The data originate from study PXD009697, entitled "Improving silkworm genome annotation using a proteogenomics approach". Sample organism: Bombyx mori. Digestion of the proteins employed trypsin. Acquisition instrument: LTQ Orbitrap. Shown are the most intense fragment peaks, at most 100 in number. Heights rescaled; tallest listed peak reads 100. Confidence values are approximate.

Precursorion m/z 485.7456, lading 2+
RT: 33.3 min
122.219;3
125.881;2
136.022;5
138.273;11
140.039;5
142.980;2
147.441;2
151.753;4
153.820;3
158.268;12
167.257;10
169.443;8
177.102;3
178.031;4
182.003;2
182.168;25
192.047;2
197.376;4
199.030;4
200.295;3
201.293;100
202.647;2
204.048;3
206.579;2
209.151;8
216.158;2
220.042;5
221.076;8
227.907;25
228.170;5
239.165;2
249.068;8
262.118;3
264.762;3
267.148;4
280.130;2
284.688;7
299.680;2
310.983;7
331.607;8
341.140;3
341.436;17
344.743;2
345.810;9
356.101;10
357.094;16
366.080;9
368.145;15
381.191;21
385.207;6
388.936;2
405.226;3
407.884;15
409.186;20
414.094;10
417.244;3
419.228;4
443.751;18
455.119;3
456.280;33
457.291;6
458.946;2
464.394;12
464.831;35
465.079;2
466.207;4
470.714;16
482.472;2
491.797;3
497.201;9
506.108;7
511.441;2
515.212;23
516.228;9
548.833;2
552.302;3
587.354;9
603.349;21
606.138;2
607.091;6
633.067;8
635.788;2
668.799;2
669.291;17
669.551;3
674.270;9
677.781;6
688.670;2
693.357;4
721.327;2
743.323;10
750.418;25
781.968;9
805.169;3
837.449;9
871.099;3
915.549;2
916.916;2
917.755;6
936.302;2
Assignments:
* 221.08 = y2
* 228.17 = b2
* 368.15 = y3
* 419.23 = b7^2
* 456.28 = b4
* 497.20 = y4-18
* 515.21 = y4
* 603.35 = b5
* 743.32 = y6
* 750.42 = b6
* 837.45 = b7
Peptide matches: {"VKEVFFSD": 0.95}
Chemical formula: C46H67N9O14
Precursor mass error: -4.2 ppm
Explained intensity: 19%
Bonds covered: 5 of 7
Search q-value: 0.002
From protein: Salivary secreted peptide (100500745, C1PIJ1)
Protein positions: 50-57
Species: Bombyx mori
Neutral mass: 969.477 Da
Specificity: one end was not made by the enzyme
Order not fixed by the main ion series: V1-K2, E3-V4